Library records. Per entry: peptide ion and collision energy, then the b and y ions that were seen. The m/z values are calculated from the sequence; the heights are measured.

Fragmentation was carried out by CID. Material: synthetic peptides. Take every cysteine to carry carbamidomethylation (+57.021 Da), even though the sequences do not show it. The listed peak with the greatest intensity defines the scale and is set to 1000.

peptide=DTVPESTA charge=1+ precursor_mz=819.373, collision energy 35
730.33   150 b7
629.28   70 b6
603.30   40 y6
542.25   20 b5
504.23   1000 y5

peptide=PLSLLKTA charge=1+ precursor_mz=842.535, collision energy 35
753.49   970 b7
745.48   30 y7
652.44   1000 b6
632.40   140 y6
545.37   60 y5
524.34   960 b5
432.28   30 y4
411.26   310 b4
319.20   130 y3
298.18   110 b3

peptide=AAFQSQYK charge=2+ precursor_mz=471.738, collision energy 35
871.43   20 y7
800.39   320 y6
796.36   60 b7
653.33   230 y5
633.30   50 b6
525.27   270 y4
505.24   20 b5
438.23   40 y3
436.22   60 y7 2+
418.21   80 b4
400.70   1000 y6 2+
310.18   90 y2
290.15   70 b3
147.11   20 y1
143.08   30 b2

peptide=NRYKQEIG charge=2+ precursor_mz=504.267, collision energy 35
819.41   120 b6
737.38   40 y6
690.37   170 b5
574.32   20 y5
562.31   280 b4
466.75   1000 b7 2+
447.25   10 y7 2+
446.22   40 y4
434.21   160 b3
410.21   210 b6 2+
345.69   110 b5 2+
318.17   10 y3
281.66   20 b4 2+
271.15   160 b2
189.12   60 y2

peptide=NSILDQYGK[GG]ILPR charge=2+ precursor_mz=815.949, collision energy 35
1456.78   40 b12
1429.82   20 y11
1359.73   1000 b11
1316.73   440 y10
1246.64   590 b10
1203.65   660 y9
1133.56   260 b9
1088.62   410 y8
960.56   540 y7
891.42   60 b8
834.40   210 b7
797.50   900 y6
758.93   980 y12 2+
740.48   220 y5
715.41   430 y11 2+
680.37   20 b11 2+
671.34   150 b6
658.87   300 y10 2+
623.82   20 b10 2+
602.33   560 y9 2+
543.28   170 b5
498.34   520 y4
480.78   20 y7 2+
428.25   130 b4
385.26   900 y3
315.17   390 b3
272.17   810 y2

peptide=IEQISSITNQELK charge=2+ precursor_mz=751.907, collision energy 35
1356.70   100 b12
1260.68   90 y11
1243.62   80 b11
1132.62   290 y10
1114.57   90 b10
1019.54   1000 y9
986.52   40 b9
932.50   570 y8
872.47   80 b8
845.47   300 y7
771.42   120 b7
732.39   830 y6
695.36   40 y12 2+
658.34   80 b6
631.34   650 y5
571.31   110 b5
517.30   110 y4
510.27   30 y9 2+
484.28   190 b4
466.76   30 y8 2+
423.24   20 y7 2+
389.24   60 y3
260.20   40 y2
243.13   70 b2

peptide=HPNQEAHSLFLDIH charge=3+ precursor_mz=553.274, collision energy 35
844.46   134 y7
814.36   24 b7
760.88   561 y13 2+
757.42   85 y6
751.87   329 b13 2+
712.35   195 y12 2+
695.33   1000 b12 2+
677.30   256 b6
655.33   24 y11 2+
644.34   146 y5
637.82   98 b11 2+
606.26   98 b5
591.30   12 y10 2+
581.28   171 b10 2+
526.78   305 y9 2+
507.74   402 b9 2+
497.27   49 y4
491.26   61 y8 2+
477.22   73 b4
451.20   159 b8 2+
407.68   159 b7 2+
384.19   37 y3
269.16   598 y2
235.12   159 b2
156.08   37 y1

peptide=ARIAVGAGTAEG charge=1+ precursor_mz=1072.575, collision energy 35
1001.54   20 y11
997.54   1000 b11
868.50   100 b10
845.44   20 y10
797.46   40 b9
732.35   10 y9
696.42   50 b8
661.32   50 y8
639.39   50 b7
568.36   60 b6
562.25   40 y7
511.34   30 b5
505.23   10 y6
412.27   40 b4
341.23   20 b3